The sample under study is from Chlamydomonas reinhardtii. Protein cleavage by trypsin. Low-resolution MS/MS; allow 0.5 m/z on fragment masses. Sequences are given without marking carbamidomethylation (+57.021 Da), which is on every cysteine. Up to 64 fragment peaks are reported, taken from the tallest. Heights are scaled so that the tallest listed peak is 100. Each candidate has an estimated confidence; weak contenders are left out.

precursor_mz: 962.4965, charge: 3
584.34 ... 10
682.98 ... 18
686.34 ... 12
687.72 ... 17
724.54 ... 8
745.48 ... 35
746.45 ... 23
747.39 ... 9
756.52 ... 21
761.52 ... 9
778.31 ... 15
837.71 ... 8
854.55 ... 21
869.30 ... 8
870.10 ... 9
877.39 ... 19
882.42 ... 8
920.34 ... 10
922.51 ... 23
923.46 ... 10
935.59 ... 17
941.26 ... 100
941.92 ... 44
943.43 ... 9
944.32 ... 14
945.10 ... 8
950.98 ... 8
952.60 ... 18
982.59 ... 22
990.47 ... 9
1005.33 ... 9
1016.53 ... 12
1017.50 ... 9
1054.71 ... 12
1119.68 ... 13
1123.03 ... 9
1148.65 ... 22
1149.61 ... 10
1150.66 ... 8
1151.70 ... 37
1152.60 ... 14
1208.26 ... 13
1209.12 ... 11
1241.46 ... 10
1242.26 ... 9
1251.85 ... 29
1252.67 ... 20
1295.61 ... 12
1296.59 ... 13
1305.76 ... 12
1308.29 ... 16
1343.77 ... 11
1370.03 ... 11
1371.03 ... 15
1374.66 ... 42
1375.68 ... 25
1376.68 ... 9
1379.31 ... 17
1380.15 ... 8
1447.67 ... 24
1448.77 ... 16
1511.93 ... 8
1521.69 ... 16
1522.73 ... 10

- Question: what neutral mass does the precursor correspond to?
  Multiplying (m/z − 1.00728) by 3 gives a neutral mass of 2884.468 Da.

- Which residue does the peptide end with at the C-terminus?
  Lysine [K].

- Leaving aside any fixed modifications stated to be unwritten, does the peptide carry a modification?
  Yes. Modification list: oxidation on M15.

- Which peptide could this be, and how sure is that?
  1. KAALSIGNVKPLGDM[Oxidation]PEGTIVCNVEEK | 99%

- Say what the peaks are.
  778.31: y6
877.39: y7
990.47: y8
1148.65: y10
1374.66: y12
1521.69: y13
761.52: y13++
952.60: y17++
1016.53: y18++
1123.03: y20++
1151.70: y21++
1208.26: y22++
1251.85: y23++
1308.29: y24++
1343.77: y25++
1379.31: y26++
584.34: b6
854.55: b9
982.59: b10
682.98: b14++
1511.93: b15
756.52: b15++
869.30: b17++
1005.33: b20++
1054.71: b21++
1241.46: b24++
1305.76: b25++
1149.61: y10 iso1
1375.68: y12 iso1
1522.73: y13 iso1

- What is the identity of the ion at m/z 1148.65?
  m/z 1148.65, ion y10, the last 10 residues (GTIVCNVEEK), charge 1+.

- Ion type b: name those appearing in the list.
  b6, b9, b10, b14, b15, b17, b20, b21, b24 and b25.